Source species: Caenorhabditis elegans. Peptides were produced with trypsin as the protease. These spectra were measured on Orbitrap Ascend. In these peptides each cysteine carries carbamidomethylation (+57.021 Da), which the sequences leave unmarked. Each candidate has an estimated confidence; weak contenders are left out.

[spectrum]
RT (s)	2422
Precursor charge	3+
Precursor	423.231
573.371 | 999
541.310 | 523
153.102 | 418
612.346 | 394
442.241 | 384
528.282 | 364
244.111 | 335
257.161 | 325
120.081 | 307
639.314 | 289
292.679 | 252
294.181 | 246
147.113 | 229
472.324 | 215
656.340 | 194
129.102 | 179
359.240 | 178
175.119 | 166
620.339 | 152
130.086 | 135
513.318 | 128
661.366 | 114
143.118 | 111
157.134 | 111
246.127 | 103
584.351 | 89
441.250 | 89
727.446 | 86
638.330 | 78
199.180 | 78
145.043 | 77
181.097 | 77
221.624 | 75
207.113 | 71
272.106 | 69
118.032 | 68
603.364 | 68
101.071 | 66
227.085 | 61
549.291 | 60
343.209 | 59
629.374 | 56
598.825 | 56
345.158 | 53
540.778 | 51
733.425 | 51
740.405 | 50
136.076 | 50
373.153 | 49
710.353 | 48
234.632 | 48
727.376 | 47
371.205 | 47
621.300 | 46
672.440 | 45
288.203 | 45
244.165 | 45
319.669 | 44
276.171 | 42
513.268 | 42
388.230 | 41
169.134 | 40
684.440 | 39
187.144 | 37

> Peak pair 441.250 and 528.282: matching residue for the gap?
Difference 87.032, in line with serine (S) (residue mass 87.032).

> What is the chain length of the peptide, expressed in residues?
Residue count: 11.

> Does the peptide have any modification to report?
Modifications to report: none.

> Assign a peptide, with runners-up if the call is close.
AVRDVAQSFFK
ID confidence: very high
Runners-up: nothing close

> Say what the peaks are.
147.113 = y1, 294.181 = y2, 441.250 = y3, 528.282 = y4, 656.340 = y5, 727.376 = y6, 549.291 = y9^2, 598.825 = y10^2, 442.241 = b4, 221.624 = b4^2, 541.310 = b5, 612.346 = b6, 740.405 = b7, 129.102 = y1-H2O, 130.086 = y1-NH3, 276.171 = y2-H2O, 638.330 = y5-H2O, 639.314 = y5-NH3, 319.669 = y5-H2O^2, 710.353 = y6-NH3, 540.778 = y9-NH3^2, 153.102 = b2-H2O, 143.118 = a2, 513.318 = a5, 584.351 = a6, 371.205 = internal VRD, 101.071 = Q immonium, 120.081 = F immonium

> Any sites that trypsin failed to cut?
1: after R3.

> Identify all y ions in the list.
y1, y2, y3, y4, y5, y6, y9 and y10.

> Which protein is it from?
Condensin complex subunit 1 (dpy-28, Q9U2M1), residues 1252 to 1262.

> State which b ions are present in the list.
b4, b5, b6 and b7.